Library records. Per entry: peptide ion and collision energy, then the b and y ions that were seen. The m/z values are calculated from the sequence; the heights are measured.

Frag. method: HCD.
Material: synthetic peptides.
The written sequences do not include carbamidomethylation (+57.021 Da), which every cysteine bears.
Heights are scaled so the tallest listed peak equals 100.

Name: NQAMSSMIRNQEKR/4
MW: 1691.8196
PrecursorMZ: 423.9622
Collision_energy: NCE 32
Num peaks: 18
175.119 18 y1
243.109 8 b2
303.214 18 y2
314.146 2 b3
358.866 3 y8³⁺
387.877 7 y9³⁺
415.733 7 y6²⁺
416.887 11 y10³⁺
432.257 2 y3
460.568 3 y11³⁺
472.275 21 y7²⁺
537.795 26 y8²⁺
560.315 1 y4
581.311 38 y9²⁺
624.828 100 y10²⁺
674.358 3 y5
690.348 12 y11²⁺
725.866 1 y12²⁺

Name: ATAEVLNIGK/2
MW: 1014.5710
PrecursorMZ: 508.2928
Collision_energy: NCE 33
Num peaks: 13
147.113 67 y1
173.092 79 b2
204.134 44 y2
317.218 30 y3
373.172 11 b4
431.261 53 y4
544.345 76 y5
585.324 7 b6
643.414 82 y6
772.456 77 y7
843.493 100 y8
869.473 6 b9
944.541 5 y9

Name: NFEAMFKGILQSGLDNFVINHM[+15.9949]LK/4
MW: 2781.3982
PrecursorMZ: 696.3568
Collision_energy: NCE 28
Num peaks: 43
147.113 3 y1
260.197 1 y2
262.119 51 b2
329.671 1 y5²⁺
386.213 4 y6²⁺
391.161 29 b3
407.232 3 y3
435.747 6 y7²⁺
462.198 10 b4
463.215 3 b8²⁺
501.926 2 y13³⁺
509.281 2 y8²⁺
544.291 5 y4
566.303 9 y9²⁺
576.299 2 b10²⁺
582.307 4 y15³⁺
593.239 3 b5
623.816 8 y10²⁺
640.329 1 b11²⁺
658.334 10 y5
680.358 5 y11²⁺
681.707 7 y18³⁺
683.845 4 b12²⁺
708.869 14 y12²⁺
730.729 18 y19³⁺
752.385 43 y13²⁺
771.418 17 y6
774.410 32 y20³⁺
798.089 75 y21³⁺
816.414 19 y14²⁺
826.411 3 b15²⁺
841.103 100 y22³⁺
870.487 11 y7
872.956 16 y15²⁺
925.424 6 b8
929.498 2 y16²⁺
958.009 15 y17²⁺
1017.555 3 y8
1038.508 8 b9
1095.591 2 y19²⁺
1131.598 3 y9
1151.592 3 b10
1246.625 3 y10

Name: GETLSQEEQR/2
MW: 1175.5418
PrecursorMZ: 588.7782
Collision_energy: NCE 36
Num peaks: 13
175.119 9 y1
187.071 28 b2
288.119 23 b3
303.178 17 y2
388.680 1 y6²⁺
401.203 1 b4
432.220 10 y3
445.222 1 y7²⁺
561.263 17 y4
689.321 21 y5
776.353 100 y6
889.437 23 y7
990.485 16 y8